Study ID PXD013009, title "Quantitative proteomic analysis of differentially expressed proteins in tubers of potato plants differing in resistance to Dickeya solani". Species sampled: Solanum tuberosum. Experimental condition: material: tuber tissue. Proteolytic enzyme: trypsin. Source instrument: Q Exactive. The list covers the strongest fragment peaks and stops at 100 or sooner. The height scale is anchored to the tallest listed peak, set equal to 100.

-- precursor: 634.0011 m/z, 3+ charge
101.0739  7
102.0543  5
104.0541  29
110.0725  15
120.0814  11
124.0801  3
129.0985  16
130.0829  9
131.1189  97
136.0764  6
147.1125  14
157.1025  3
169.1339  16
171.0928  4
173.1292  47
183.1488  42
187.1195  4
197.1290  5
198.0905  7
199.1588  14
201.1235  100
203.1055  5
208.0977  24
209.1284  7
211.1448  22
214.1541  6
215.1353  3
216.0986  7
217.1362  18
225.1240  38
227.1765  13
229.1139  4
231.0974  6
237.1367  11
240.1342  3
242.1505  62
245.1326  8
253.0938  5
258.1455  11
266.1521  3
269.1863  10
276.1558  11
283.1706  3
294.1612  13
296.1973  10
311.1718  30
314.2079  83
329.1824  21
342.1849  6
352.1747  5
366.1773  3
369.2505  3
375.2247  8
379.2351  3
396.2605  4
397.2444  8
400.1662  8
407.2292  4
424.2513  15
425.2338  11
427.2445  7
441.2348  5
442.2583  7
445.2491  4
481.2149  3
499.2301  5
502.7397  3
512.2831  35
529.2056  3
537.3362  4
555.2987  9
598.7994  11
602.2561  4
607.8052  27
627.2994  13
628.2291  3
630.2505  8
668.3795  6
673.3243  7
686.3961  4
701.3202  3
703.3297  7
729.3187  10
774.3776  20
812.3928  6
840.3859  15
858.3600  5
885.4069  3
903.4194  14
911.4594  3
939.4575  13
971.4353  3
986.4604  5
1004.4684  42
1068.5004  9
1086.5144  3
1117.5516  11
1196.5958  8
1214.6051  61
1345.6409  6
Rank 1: LQSILMPLTEFDHVEK, near certain, 99%
Formula: C86H138N20O26S | Precursor mass error: +0.1 ppm | Matched intensity: 69% | Bond coverage: 12 of 15 | Measured neutral mass: 1898.981 Da | Order not shown by the fragments: L1-Q2, F11-D12
Fragment matches: 201.1235 int. SI, 314.2079 int. SIL, 242.1505 b2, 1214.6051 y10, 173.1292 int. SI-CO, 1004.4684 y8, 183.1488 int. PL-CO, 225.1240 b2-NH3, 512.2831 y4, 311.1718 b3-H2O, 104.0541 imm. M, 607.8052 y10^2, 211.1448 int. PL, 329.1824 b3, 774.3776 y6, 217.1362 int. LM-CO, 110.0725 imm. H, 424.2513 b4-H2O, 903.4194 y7, 147.1125 y1, 227.1765 int. IL, 276.1558 y2, 237.1367 int. HV, 1117.5516 y9, 258.1455 y2-H2O, 425.2338 b4-NH3, 120.0814 imm. F, 598.7994 y10-H2O^2, 296.1973 int. SIL-H2O, 245.1326 int. LM, 375.2247 y3, 1196.5958 y10-H2O, 703.3297 int. PLTEFD, 216.0986 int. QS, 673.3243 y11^2, 342.1849 int. LMP, 214.1541 a2, 668.3795 b6-H2O, 1345.6409 y11, 231.0974 int. TE, 253.0938 int. DH, 986.4604 y8-H2O, 441.2348 int. PLTE, 499.2301 int. FDHV, 102.0543 imm. E, 537.3362 b5-H2O, 686.3961 b6, 445.2491 int. SILM, 885.4069 y7-H2O, 529.2056 int. EFDH, 502.7397 y8^2, 366.1773 int. HVE